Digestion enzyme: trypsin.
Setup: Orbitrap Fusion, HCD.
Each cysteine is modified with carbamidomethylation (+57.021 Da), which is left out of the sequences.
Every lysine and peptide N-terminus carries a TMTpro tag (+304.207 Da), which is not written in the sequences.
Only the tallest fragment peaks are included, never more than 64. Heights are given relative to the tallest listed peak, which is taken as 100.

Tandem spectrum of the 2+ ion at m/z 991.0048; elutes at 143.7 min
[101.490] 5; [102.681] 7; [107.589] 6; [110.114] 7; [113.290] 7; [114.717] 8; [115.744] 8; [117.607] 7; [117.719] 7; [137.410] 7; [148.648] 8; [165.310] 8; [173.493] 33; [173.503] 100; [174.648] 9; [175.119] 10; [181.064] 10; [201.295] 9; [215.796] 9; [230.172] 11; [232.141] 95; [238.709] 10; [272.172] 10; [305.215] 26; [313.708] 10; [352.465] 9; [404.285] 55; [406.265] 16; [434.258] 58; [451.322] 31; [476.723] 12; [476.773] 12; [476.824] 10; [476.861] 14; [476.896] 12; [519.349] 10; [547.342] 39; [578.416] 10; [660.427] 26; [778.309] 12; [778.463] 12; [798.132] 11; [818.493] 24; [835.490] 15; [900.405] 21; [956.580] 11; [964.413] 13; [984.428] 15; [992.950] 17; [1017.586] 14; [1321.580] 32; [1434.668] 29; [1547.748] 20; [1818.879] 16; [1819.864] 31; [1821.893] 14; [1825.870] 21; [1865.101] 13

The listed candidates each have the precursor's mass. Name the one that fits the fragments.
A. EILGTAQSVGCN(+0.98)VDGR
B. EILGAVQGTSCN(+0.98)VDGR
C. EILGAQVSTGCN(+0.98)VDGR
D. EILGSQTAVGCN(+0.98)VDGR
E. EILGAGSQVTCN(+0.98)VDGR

Candidate A. The counts of b and y ions that match are 12 for A, 8 for B, 9 for C, 9 for D and 8 for E.

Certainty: 85%
Annotation: 175.119 [y1] | 232.141 [y2] | 778.309 [y7] | 964.413 [y9] | 1321.580 [y13] | 1434.668 [y14] | 1547.748 [y15] | 434.258 [b1] | 547.342 [b2] | 660.427 [b3] | 818.493 [b5] | 1017.586 [b7] | 406.265 [a1] | 519.349 [a2] | 305.215 [tag ion]